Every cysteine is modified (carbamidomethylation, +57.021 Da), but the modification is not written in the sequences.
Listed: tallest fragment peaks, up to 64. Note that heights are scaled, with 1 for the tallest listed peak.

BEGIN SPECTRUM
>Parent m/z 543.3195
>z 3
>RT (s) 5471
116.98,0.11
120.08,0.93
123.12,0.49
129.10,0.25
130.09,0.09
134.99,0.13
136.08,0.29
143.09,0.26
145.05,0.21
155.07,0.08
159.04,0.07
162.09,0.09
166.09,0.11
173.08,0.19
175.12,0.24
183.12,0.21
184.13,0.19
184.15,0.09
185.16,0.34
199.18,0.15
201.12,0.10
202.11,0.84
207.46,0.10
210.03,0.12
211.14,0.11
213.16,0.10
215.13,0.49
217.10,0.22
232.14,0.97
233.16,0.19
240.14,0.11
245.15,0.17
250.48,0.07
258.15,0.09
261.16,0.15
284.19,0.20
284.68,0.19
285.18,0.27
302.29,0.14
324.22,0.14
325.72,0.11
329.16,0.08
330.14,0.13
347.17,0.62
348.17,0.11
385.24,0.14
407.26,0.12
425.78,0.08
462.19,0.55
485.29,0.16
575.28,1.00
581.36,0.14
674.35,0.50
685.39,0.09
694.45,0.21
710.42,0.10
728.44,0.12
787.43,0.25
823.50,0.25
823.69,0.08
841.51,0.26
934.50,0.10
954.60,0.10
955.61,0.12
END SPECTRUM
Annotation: imm F = 120.08; y1 = 175.12; internal LV-CO = 185.16; internal LP = 211.14; internal LV = 213.16; y2 = 232.14; internal LF-CO = 233.16; b2-H2O = 240.14; b2 = 258.15; internal LF = 261.16; y3-H2O = 329.16; y3-NH3 = 330.14; y3 = 347.17; y4 = 462.19; y5 = 575.28; b5 = 581.36; y6 = 674.35; b6 = 694.45; y7 = 787.43; b7-H2O = 823.50; b7 = 841.51; y8 = 934.50; b8 = 954.60; b8 isotope = 955.61
Proposed peptide: EKLPLLFLVIDN[+0.9840]GR (99%)
Mods: deamidation on N12 | Monoisotopic mass: 1626.9345 Da | Precursor error: +1.3 ppm | Matched intensity: 51% | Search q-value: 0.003 | Protein: Pyruvate dehydrogenase (PDH, D8LEK3) | Position in protein: 272-285 | Taxon: Ectocarpus siliculosus | Residues the ladder does not order: E1-K2, L3-L5

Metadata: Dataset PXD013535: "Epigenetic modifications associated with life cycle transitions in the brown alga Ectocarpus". The sample was sourced from Ectocarpus siliculosus. The sample: strain: Ec32; material: histones from isolated nuclei; extract: acid-extracted histones, SDS-PAGE gel band, protease digest. Proteins were digested with trypsin. Fragmentation was carried out by HCD, with Q Exactive HF-X as the instrument.